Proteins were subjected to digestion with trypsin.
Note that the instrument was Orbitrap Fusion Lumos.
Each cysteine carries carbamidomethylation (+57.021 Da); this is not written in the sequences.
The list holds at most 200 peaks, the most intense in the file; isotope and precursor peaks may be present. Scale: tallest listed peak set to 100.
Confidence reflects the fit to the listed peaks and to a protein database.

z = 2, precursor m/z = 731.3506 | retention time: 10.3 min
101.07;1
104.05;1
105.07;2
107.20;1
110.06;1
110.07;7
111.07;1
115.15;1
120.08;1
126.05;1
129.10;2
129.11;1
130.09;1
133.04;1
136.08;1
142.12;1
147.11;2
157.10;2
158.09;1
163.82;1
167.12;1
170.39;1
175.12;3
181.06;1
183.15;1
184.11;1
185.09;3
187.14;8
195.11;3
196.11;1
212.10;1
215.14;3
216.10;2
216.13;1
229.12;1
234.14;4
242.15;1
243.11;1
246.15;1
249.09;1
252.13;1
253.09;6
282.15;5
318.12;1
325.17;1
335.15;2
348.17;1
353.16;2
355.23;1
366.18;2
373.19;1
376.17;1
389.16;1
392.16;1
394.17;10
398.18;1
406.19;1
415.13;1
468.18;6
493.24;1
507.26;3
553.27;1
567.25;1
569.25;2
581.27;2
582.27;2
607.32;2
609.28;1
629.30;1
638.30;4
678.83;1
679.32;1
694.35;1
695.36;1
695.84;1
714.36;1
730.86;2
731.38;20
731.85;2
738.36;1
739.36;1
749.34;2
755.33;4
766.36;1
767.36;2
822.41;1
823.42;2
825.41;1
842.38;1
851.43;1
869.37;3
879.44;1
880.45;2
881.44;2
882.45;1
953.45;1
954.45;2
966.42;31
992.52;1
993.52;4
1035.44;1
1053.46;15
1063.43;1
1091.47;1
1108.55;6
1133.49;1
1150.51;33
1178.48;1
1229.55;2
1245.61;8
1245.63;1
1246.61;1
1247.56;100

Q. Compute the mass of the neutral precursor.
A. Result 1460.687 Da; calc: (m/z − 1.00728) × 2.

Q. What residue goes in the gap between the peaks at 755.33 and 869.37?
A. gap=114.04; residue=asparagine (N); residue mass=114.04

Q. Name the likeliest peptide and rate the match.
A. TLPPSPNWYCAR
Probability correct: 0.99

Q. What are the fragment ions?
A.
  175.12 y1
  246.15 y2
  406.19 y3
  569.25 y4
  755.33 y5
  869.37 y6
  966.42 y7
  1053.46 y8
  1150.51 y9
  1247.56 y10
  215.14 b2
  158.09 y1-NH3
  389.16 y3-NH3
  1035.44 y8-H2O
  1133.49 y9-NH3
  567.25 y9-NH3 2+
  1229.55 y10-H2O
  187.14 a2
  157.10 int. PS-CO
  167.12 int. PP-CO
  184.11 int. PN-CO
  185.09 int. PS
  195.11 int. PP
  212.10 int. PN
  282.15 int. PPS
  398.18 int. PNW
  582.27 int. PSPNW
  133.04 C(cam) immonium
  136.08 Y immonium
  196.11 int. PP 13C

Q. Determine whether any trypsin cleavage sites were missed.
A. No missed cleavages.